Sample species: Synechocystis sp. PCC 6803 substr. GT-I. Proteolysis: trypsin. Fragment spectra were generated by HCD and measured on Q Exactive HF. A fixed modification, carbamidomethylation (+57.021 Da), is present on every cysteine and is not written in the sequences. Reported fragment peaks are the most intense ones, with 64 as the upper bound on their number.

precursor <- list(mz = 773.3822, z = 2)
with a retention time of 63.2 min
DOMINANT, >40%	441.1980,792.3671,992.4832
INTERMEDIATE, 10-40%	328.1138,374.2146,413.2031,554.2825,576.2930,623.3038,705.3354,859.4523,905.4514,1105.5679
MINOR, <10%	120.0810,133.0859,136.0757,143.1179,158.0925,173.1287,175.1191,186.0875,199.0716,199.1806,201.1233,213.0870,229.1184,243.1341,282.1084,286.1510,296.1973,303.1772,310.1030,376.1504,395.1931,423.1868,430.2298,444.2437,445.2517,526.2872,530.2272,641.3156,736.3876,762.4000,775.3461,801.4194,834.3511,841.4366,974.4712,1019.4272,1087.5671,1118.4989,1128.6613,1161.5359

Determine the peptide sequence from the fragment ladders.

The precursor's neutral mass is 1544.750 Da, given m/z 773.3822 and charge 2+.

Beginning at water plus a proton (19.018), read the y ions from the C-terminus:
y1 175.1191: +156.1013 = R
y2 303.1772: +128.0581 = Q
y3 374.2146: +71.0374 = A
y4 445.2517: +71.0371 = A
y5 576.2930: +131.0413 = M
y6 705.3354: +129.0424 = E
y7 792.3671: +87.0317 = S
y8 905.4514: +113.0843 = L/I
y9 992.4832: +87.0318 = S
y10 1105.5679: +113.0847 = L/I
Difference between MH+ and the last y ion: 440.19 = unidentified residues

b ions in order from the N-terminus, measured from a proton (1.007):
b(n) 199.0716: +198.0643 = unidentified residues
b(n) 328.1138: +129.0422 = E
b(n) 441.1980: +113.0842 = L/I
b(n) 554.2825: +113.0845 = L/I
b(n) 641.3156: +87.0331 = S
b(n) 841.4366: +200.1210 = a mass that would fit L/I + S, or T + V

Reading, N- to C-terminus: {198.0643}ELLSLSEMAAQR (unresolved stretches are given as masses). Each L may be isoleucine.

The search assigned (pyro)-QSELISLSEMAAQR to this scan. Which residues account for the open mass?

- (pyro)-QS: calculated 198.064, observed 198.0643
Total: 1544.750 Da calculated, 1544.750 Da from the precursor.

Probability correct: 99%
Peak identities:
158.0925 y1-NH3
173.1287 int IS-CO
175.1191 y1
199.0716 b2
201.1233 int IS
243.1341 int EL
286.1510 y2-NH3
303.1772 y2
310.1030 b3-H2O
328.1138 b3
374.2146 y3
413.2031 a4
423.1868 b4-H2O
441.1980 b4
445.2517 y4
526.2872 a5
554.2825 b5
576.2930 y5
623.3038 b6-H2O
641.3156 b6
705.3354 y6
736.3876 b7-H2O
775.3461 y7-NH3
792.3671 y7
841.4366 b8
905.4514 y8
974.4712 y9-H2O
992.4832 y9
1087.5671 y10-H2O
1105.5679 y10
Likely interfering peptide: NAPYDTVEEVLDIPGLSETQK (3+), giving b2 186.0875, y7 762.4000, y8 859.4523, b9 1019.4272, b10 1118.4989